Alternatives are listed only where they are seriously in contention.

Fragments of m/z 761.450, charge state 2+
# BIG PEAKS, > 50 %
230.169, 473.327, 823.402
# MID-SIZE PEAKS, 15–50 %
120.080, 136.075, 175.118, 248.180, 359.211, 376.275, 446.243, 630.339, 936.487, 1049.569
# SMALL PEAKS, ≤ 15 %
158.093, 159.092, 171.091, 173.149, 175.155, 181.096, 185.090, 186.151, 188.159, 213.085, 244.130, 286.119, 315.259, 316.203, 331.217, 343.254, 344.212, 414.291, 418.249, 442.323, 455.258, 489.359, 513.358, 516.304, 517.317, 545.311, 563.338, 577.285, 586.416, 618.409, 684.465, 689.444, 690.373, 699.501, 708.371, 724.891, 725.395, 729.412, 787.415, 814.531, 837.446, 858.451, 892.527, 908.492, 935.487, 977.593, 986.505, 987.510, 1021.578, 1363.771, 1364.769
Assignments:
376.275 → y(1)
473.327 → y(2)
586.416 → y(3)
699.501 → y(4)
977.593 → y(6)
359.211 → b(1)
446.243 → b(2)
545.311 → b(3)
708.371 → b(4)
823.402 → b(5)
936.487 → b(6)
1049.569 → b(7)
331.217 → a(1)
418.249 → a(2)
517.317 → a(3)
908.492 → a(6)
1021.578 → a(7)
136.075 → Y immonium
230.169 → tag ion
Assignment: (+229.16)-ESVYDLLPK(+229.16)
Reliability: 99%
Elemental formula: C65[13C]8H118N12[15N]2O20; Calculated monoisotopic mass: 1520.8856 Da; Matched intensity: 60%; Precursor neutral mass: 1520.885 Da; Order not fixed by the main ion series: none

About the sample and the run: Sample: Homo sapiens. Sample conditions: strain: SaOS-2; material: osteosarcoma cells; tmt mix: MST4 overexpression and empty vector control, three replicates each. The enzyme used for digestion was trypsin. Mass spectrometer Orbitrap Fusion, fragmentation HCD.